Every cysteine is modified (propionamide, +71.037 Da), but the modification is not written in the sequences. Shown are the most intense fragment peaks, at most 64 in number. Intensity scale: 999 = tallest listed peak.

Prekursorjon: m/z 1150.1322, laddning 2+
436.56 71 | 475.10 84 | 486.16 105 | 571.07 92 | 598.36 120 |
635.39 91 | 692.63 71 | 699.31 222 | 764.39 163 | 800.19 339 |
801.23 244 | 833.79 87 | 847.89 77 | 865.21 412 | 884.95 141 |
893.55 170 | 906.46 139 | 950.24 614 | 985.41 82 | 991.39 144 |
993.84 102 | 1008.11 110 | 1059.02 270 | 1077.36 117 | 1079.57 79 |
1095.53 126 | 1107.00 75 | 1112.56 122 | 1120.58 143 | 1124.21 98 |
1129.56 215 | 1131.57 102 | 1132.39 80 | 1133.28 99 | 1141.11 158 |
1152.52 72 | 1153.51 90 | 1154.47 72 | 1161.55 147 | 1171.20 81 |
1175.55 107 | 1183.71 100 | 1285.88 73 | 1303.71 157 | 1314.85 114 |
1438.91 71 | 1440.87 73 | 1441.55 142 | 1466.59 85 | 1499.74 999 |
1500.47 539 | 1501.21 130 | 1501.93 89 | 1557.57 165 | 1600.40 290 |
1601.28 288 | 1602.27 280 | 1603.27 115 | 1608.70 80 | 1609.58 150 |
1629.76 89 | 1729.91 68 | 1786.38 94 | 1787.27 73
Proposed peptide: IATDIGKTPVQVNEAAGFVVNR (fairly high, 90%)
Formula: C101H167N29O32
Calculated mass: 2298.2332 Da
Error: +7.2 ppm
Matched intensity: 35%
Backbone bonds with an ion: 9 of 21
Residues the ladder does not order: I1-D4, P9-V10, V12-E14, G17-R22
Fragment matches: 486.16 [a5], 571.07 [b6], 699.31 [b7], 800.19 [b8], 865.21 [y16^2], 893.55 [y17^2], 950.24 [y18^2], 1141.11 [prec-18^2], 1175.55 [y11], 1303.71 [y12], 1438.91 [a14], 1466.59 [b14], 1499.74 [y14], 1608.70 [b16]

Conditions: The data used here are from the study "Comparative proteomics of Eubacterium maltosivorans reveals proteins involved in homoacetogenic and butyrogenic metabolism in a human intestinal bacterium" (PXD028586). Source organism: Eubacterium maltosivorans. Conditions of this sample: material: cells; time: late exponential phase. The proteins underwent trypsin digestion. Spectra were acquired by CID fragmentation; the instrument was LTQ Orbitrap. Low-resolution MS/MS; allow 0.5 m/z on fragment masses.